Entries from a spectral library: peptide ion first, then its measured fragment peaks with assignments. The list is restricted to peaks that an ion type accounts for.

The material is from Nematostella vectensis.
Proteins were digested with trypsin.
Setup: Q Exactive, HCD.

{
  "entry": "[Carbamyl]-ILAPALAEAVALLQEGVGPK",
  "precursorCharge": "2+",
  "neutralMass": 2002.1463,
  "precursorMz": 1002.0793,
  "mz": [157.0972,169.0972,270.1800,282.1807,301.1869,341.2175,353.2200,482.2605,509.3097,586.3195,622.3885,714.3767,827.4593,893.5087,940.5408,1011.5811,1110.6509,1181.6797,1310.7312,1381.7561,1662.9357],
  "int": [17,19,100,16,21,64,17,24,18,13,20,42,50,13,41,64,23,13,16,15,51],
  "ion": ["b1","int. AP","b2","int. LAP","y3","b3","int. LAPA","int. PALAE","b5","y6","b6","y7","y8","b9","y9","y10","y11","y12","y13","y14","y17"]
}
Estimated confidence: highly likely